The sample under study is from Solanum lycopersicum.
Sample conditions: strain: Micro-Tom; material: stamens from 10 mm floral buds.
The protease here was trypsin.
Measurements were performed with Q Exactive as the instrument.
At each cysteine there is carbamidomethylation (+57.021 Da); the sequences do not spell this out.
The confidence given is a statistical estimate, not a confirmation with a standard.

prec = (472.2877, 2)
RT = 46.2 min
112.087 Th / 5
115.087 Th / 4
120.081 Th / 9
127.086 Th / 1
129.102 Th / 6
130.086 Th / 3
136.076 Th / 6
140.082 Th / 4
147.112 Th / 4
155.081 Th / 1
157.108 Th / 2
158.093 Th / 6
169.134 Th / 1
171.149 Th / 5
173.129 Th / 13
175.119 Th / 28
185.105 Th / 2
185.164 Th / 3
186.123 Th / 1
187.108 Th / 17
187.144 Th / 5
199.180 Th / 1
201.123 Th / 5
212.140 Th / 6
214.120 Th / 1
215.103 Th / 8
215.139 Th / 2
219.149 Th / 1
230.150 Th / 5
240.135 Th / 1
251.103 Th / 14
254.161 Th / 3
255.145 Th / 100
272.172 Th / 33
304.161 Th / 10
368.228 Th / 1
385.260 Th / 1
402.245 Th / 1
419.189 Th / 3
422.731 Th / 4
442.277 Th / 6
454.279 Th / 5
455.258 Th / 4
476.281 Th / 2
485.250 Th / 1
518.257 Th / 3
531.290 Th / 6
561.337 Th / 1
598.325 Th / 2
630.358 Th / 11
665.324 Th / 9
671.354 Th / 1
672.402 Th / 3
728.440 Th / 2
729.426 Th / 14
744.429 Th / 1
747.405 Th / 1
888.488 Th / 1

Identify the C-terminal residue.
R (arginine).

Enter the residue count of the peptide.
Its length is 8 residues.

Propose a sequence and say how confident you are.
- TLRSTLPR (confidence 90%)

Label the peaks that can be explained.
255.145 y(2)-NH3+; 272.172 y(2)+; 175.119 y(1)+; 729.426 y(6)+; 158.093 y(1)-NH3+; 187.144 a(2)+; 112.087 imm. R-NH3; 254.161 y(2)-H2O+; 672.402 b(6)+; 215.139 b(2)+; 157.108 y(1)-H2O+; 385.260 y(3)+; 368.228 y(3)-NH3+

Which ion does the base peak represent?
The ion observed at m/z 255.145 is y(2)-NH3+. It represents the last 2 residues (PR), charge 1+ after loss of ammonia.

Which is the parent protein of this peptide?
Uncharacterized protein (A0A3Q7GH29), residues 77 to 84.